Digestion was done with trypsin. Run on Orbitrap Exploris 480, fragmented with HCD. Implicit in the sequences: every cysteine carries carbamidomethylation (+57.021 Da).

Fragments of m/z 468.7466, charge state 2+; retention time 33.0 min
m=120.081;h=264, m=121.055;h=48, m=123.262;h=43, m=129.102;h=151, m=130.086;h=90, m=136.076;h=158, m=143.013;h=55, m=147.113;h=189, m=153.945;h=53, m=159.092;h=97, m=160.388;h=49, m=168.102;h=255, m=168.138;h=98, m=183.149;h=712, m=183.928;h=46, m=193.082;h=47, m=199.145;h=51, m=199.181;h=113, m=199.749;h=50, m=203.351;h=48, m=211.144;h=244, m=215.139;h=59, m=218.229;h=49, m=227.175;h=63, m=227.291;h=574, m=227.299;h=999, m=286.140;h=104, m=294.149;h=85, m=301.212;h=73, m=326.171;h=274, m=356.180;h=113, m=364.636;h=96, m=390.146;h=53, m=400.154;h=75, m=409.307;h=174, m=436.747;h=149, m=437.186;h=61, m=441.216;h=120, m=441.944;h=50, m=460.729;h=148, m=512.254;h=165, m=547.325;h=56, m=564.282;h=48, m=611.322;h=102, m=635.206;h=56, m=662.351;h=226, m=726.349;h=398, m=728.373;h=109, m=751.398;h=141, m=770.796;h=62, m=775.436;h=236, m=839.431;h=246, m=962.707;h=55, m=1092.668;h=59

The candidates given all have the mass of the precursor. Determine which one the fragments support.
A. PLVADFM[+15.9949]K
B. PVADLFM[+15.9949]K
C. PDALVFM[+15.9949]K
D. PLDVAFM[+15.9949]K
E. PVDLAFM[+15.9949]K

Choice D, PLDVAFM[+15.9949]K. Matched b and y fragment ions: 6 for A, 4 for B, 4 for C, 9 for D and 5 for E.

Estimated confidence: confident, 99%
Peak labels:
120.081  Imm-F
129.102  y1-H2O
130.086  y1-NH3
147.113  y1
183.149  a2
211.144  b2
286.140  internal-DVA
294.149  y2
326.171  b3
436.747  prec-CH4SO++
441.216  y3
512.254  y4
547.325  y5-CH4SO
611.322  y5
662.351  y6-CH4SO
726.349  y6
775.436  y7-CH4SO
839.431  y7